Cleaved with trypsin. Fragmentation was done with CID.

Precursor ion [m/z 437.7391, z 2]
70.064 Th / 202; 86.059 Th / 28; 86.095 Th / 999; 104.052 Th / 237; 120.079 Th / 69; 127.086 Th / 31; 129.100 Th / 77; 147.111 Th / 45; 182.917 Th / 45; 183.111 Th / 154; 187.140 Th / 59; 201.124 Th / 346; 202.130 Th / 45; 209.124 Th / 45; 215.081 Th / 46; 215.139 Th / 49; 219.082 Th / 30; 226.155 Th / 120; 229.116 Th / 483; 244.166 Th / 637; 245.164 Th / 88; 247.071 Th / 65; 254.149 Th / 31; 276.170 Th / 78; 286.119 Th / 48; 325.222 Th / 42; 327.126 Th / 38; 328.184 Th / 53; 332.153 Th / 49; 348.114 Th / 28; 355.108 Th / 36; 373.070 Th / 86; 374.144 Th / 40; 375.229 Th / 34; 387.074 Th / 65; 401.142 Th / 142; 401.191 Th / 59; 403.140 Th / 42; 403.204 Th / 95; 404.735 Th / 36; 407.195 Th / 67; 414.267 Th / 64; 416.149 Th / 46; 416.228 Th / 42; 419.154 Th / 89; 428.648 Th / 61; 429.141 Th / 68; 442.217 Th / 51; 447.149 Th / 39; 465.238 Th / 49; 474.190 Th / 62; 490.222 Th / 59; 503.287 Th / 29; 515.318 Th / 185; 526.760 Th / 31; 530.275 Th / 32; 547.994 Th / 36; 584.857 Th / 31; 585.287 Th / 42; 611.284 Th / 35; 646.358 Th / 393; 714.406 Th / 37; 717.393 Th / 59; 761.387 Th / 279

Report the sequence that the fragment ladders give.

With a charge of 2+, the precursor at m/z 437.7391 amounts to 873.464 Da as a neutral molecule.

From the C-terminus, the y series, with water plus one proton (19.018) as its origin:
y1 147.111: +128.093 = K
y2 244.166: +97.055 = P
y4 414.267: +170.101 = possibly A + V, or G + L/I
y5 515.318: +101.051 = T
y6 646.358: +131.040 = M
y7 761.387: +115.029 = D
What is left from the last y ion to MH+: 113.08 = L/I

Putting the steps together: LDMT(170.101 Da)PK. This is not a full sequence. I and L are not distinguished.

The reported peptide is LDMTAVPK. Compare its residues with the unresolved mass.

AV weighs 170.106, for the gap of 170.101.
Total: 873.463 Da calculated, 873.464 Da from the precursor.

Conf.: high
Explained peaks:
70.064 imm(P)
86.095 imm(L/I)
104.052 imm(M)
147.111 y1
201.124 a2
226.155 y2-H2O
229.116 b2
244.166 y2
325.222 y3-H2O
414.267 y4
515.318 y5
646.358 y6
761.387 y7